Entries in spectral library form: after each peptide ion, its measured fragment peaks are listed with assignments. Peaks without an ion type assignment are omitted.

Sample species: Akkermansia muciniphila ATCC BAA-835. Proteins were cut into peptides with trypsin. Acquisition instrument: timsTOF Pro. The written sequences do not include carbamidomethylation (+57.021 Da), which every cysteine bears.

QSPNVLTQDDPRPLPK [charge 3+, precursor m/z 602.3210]
-----
ion at 212.102, 3 [internal-PN]
ion at 311.170, 2 [internal-PNV]
ion at 410.167, 11 [b4-NH3]
ion at 460.163, 2 [internal-TQDD]
ion at 464.293, 6 [internal-PRPL]
ion at 508.247, 2 [b5-H2O]
ion at 509.232, 11 [b5-NH3]
ion at 526.263, 3 [b5]
ion at 622.317, 3 [b6-NH3]
ion at 707.455, 52 [y6]
ion at 1065.565, 8 [y9]
ion at 1166.614, 26 [y10]
ion at 1279.696, 33 [y11]
ion at 1378.758, 17 [y12]
ion at 1492.808, 23 [y13]
ion at 1589.862, 100 [y14]
ion at 1676.891, 8 [y15]
ion at 1804.948, 14 [prec]
-----
Posterior probability: 99%